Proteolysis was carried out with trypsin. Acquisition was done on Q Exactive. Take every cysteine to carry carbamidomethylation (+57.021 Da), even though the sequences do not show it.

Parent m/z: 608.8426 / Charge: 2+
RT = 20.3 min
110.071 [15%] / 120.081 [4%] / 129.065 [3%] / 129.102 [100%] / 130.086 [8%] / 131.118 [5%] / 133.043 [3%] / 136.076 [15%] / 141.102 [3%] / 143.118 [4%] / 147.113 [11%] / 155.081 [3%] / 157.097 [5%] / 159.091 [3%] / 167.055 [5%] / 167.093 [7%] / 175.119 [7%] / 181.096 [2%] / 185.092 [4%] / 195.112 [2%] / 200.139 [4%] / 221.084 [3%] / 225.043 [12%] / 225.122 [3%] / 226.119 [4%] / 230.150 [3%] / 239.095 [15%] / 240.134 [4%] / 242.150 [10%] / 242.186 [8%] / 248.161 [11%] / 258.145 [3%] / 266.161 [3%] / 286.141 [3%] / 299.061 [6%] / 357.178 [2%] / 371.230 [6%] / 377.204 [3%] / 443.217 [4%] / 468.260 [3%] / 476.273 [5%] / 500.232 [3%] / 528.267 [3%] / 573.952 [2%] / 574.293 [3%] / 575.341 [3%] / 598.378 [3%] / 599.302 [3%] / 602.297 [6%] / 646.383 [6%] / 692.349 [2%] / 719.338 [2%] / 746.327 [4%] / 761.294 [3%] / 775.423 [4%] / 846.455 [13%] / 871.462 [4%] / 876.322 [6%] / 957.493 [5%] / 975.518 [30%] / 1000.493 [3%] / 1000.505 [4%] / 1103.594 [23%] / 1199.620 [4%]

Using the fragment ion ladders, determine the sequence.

The precursor appears at m/z 608.8426 with charge 2+; its neutral mass is 1215.671 Da.

y series read C-terminus first; origin at water plus a proton (19.018):
y1 147.113: +128.095 = K
y2 248.161: +101.048 = T
y3 377.204: +129.043 = E
y4 476.273: +99.069 = V
y5 575.341: +99.068 = V
y6 646.383: +71.042 = A
y7 775.423: +129.040 = E
y8 846.455: +71.032 = A
y10 1103.594: +257.139 = possibly E + K, or R + T
What remains between the final y ion and the whole peptide (MH+)? 113.08 = L/I

Series: b; read from: N-terminus; start: a proton (1.007):
b2 242.186: +241.179 = possibly K + L/I
b3 371.230: +129.044 = E

Given the precursor mass, the b ion at 242.186 and the y ion at 1103.594 break bonds that are 128.09 apart: K

Result: IKEAEAVVETK, 1215.671 Da (calculated). Telling L from I takes more than these masses.

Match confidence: high, 99%
Interpreted peaks: 129.102 -> y1-H2O, 130.086 -> y1-NH3, 147.113 -> y1, 230.150 -> y2-H2O, 242.186 -> b2, 248.161 -> y2, 371.230 -> b3, 377.204 -> y3, 476.273 -> y4, 575.341 -> y5, 646.383 -> y6, 775.423 -> y7, 846.455 -> y8, 957.493 -> y9-H2O, 1103.594 -> y10